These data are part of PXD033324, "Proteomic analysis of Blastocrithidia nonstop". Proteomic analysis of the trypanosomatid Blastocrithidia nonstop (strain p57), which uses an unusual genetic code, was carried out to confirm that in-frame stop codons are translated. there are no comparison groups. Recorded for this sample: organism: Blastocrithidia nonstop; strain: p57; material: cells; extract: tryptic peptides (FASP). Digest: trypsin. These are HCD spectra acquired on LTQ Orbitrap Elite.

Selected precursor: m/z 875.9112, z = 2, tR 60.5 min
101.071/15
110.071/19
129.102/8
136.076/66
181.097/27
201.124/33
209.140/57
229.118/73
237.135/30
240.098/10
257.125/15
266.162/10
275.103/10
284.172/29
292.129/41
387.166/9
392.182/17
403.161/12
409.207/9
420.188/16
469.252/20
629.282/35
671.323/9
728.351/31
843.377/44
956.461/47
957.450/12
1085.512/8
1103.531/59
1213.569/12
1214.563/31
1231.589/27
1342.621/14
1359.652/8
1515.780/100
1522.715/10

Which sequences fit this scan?
VEYQQFLDVC(cam)GQHK
Est. probability: 99%

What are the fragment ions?
229.118 (b(2)); 136.076 (imm. Y); 1103.531 (y(9)); 956.461 (y(8)); 843.377 (y(7)); 292.129 (internal YQ); 629.282 (y(5)); 201.124 (a(2)); 1214.563 (y(10)-17); 728.351 (y(6)); 284.172 (y(2)); 1231.589 (y(10)); 469.252 (y(4)); 110.071 (imm. H); 392.182 (b(3)); 420.188 (internal YQQ); 257.125 (internal QQ); 101.071 (imm. Q); 1342.621 (y(11)-17); 1213.569 (y(10)-18); 1522.715 (y(12)); 266.162 (y(2)-18); 671.323 (y(11)-18^2+); 1085.512 (y(9)-18); 129.102 (y(1)-18); 1359.652 (y(11))

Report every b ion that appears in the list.
b2 and b3.

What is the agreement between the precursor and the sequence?
A theoretical m/z of 875.9145 puts the error at -3.8 ppm.

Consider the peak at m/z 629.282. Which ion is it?
The identity of the m/z 629.282 peak is y(5): the last 5 residues (CGQHK), charge 1+.